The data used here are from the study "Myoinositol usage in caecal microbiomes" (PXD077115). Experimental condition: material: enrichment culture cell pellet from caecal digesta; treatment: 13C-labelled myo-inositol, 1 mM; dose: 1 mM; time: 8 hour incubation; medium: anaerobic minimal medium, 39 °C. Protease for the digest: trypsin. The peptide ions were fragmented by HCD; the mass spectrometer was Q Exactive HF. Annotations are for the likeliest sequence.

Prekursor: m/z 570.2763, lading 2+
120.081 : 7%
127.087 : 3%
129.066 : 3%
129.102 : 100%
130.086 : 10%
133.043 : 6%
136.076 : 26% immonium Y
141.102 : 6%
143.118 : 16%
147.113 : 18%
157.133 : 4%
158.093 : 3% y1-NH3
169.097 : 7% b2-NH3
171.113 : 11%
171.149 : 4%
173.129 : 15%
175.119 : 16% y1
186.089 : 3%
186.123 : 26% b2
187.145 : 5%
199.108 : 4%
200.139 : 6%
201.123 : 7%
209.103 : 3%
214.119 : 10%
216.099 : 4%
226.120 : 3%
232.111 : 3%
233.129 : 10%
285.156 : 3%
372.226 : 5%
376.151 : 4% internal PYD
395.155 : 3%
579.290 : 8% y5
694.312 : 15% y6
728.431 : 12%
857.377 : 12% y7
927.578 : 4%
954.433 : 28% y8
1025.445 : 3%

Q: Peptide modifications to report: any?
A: The answer is no.

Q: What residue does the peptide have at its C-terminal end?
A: Arginine, R.

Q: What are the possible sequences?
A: GKPYDYSGPR
Confidence: high

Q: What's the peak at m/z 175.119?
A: The peak at m/z 175.119 belongs to y1, i.e. the last residue (R), charge 1+.

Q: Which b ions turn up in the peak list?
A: b2.

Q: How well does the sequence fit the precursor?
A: Theoretical m/z 570.2776; mass error -2.3 ppm.

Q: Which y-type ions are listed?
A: y1, y5, y6, y7 and y8.